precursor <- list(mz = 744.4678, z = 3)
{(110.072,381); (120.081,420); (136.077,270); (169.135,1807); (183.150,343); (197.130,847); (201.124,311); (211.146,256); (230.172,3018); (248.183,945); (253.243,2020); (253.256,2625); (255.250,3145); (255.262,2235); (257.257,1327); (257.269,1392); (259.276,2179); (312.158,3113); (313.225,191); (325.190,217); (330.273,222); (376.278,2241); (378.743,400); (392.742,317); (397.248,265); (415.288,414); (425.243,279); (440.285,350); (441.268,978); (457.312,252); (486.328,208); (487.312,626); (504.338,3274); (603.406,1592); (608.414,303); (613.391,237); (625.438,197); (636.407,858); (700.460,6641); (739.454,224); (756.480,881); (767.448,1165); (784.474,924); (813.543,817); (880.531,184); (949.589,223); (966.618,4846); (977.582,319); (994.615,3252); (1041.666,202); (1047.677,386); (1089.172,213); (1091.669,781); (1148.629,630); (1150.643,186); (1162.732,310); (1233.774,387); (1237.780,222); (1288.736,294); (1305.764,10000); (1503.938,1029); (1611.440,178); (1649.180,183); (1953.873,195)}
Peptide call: [+229.1629]-ARPVMPLPVDILPVQK[+229.1629] - 0.99
Mods: a TMT 6/10/11-plex tag on the N-terminus and a TMT 6/10/11-plex tag on K16; Chemical formula: C98[13C]8H181N23[15N]2O24S; Theoretical neutral mass: 2230.3641 Da; Precursor error: +7.8 ppm; Backbone bonds with an ion: 12 of 15; Organism: Mytilus galloprovincialis; Observed mass: 2230.382 Da; Residues whose order the peaks leave open: A1-R2, P3-M5
Fragment annotation: 1305.764: b10 | 700.460: y4 | 966.618: a7 | 504.338: y2 | 994.615: b7 | 312.158: internal PVD | 230.172: cleaved tag | 376.278: y1 | 169.135: internal PV-CO | 603.406: y3 | 767.448: b5-NH3 | 441.268: b6²⁺ | 784.474: b5 | 756.480: a5 | 636.407: b4-NH3 | 197.130: internal PV | 813.543: y5 | 1091.669: b8 | 487.312: y2-NH3 | 440.285: b2-NH3 | 183.150: internal PL-CO | 977.582: b7-NH3 | 392.742: b5²⁺ | 1288.736: b10-NH3 | 425.243: internal LPVD | 211.146: internal PL | 457.312: b2 | 1237.780: y9 | 325.190: internal PVQ | 486.328: y2-H2O | 1041.666: y7

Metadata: The analysed material came from Mytilus galloprovincialis. The sample: material: oocytes; multiplexed conditions: seawater control, DMSO 1.5 M, ethylene glycol 1.5 M, each cryoprotectant with flash freezing or monitored slow freezing; fraction: 8. The sample was digested using trypsin. The data come from LTQ Orbitrap Elite.